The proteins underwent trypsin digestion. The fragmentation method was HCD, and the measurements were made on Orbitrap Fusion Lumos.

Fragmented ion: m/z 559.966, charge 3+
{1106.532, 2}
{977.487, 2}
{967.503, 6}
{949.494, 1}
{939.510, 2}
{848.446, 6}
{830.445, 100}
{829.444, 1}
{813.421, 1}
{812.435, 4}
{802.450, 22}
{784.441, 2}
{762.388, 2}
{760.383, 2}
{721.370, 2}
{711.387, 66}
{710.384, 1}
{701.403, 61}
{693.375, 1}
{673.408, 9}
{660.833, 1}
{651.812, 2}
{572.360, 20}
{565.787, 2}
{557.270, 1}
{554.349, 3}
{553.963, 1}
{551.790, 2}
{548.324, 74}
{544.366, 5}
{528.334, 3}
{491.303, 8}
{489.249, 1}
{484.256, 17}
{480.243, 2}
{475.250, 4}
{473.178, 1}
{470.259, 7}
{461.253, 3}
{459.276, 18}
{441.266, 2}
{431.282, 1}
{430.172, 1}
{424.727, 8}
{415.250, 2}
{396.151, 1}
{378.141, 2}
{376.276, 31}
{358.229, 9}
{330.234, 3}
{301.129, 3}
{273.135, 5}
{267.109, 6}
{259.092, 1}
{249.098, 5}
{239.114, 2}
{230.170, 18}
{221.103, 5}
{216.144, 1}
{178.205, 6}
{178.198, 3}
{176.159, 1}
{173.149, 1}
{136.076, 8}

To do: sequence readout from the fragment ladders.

The precursor ion at m/z 559.966 carries charge 3+, so its neutral mass is 1676.876 Da.

The y ladder begins at 19.018 (water plus a proton) and is read from the C-terminus:
y1 376.276: +357.258 = K(+229.16)
y2 491.303: +115.027 = D
y3 548.324: +57.021 = G
y4 711.387: +163.063 = Y
y5 848.446: +137.059 = H
y6 977.487: +129.041 = E
y7 1106.532: +129.045 = E
Interval from the last y ion to the full peptide (MH+): 571.35 = a gap that may be R + W, after taking off the terminal +229.16 (this step gives no order)

b ions read from the N-terminal end; the starting point is a proton (1.007):
b1 358.229: +357.222 = Q with the terminal +229.16
b2 459.276: +101.047 = T
b3 572.360: +113.084 = L/I
b4 701.403: +129.043 = E
b5 830.445: +129.042 = E
b6 967.503: +137.058 = H

matched_peptide = [TMT6plex]-QTLEEHYGDK[TMT6plex]; calculated_mass = 1676.878 Da. The mass differences alone cannot distinguish L from I.

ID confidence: confident
What each peak is: y1 +K[TMT6plex] = 376.276 | y2 +D = 491.303 | y3 +G = 548.324 | y4 +Y = 711.387 | y5 +H = 848.446 | y5++ = 424.727 | y6 +E = 977.487 | y6++ = 489.249 | y7 +E = 1106.532 | y9++ +TL = 660.833 | b1 +[TMT6plex]-Q = 358.229 | b2 +T = 459.276 | b3 +L = 572.360 | b4 +E = 701.403 | b5 +E = 830.445 | b6 +H = 967.503 | b6++ = 484.256 | b7++ +Y = 565.787 | b9++ +GD = 651.812 | y4-H2O = 693.375 | y6-H2O++ = 480.243 | b2-H2O = 441.266 | b3-H2O = 554.349 | b5-H2O = 812.435 | b5-NH3 = 813.421 | b6-H2O = 949.494 | b6-H2O++ = 475.250 | b7-NH3++ = 557.270 | a1 = 330.234 | a2 = 431.282 | a3 = 544.366 | a4 = 673.408 | a5 = 802.450 | a6 = 939.510 | precursor-H2O+++ = 553.963 | int EH-CO = 239.114 | int EH-H2O = 249.098 | int EE = 259.092 | int EH = 267.109 | int HY-CO = 273.135 | int HY = 301.129 | int EEH-H2O = 378.141 | int EEH = 396.151 | int EHY = 430.172 | int HYGD = 473.178 | imm(Y) = 136.076 | tag ion = 230.170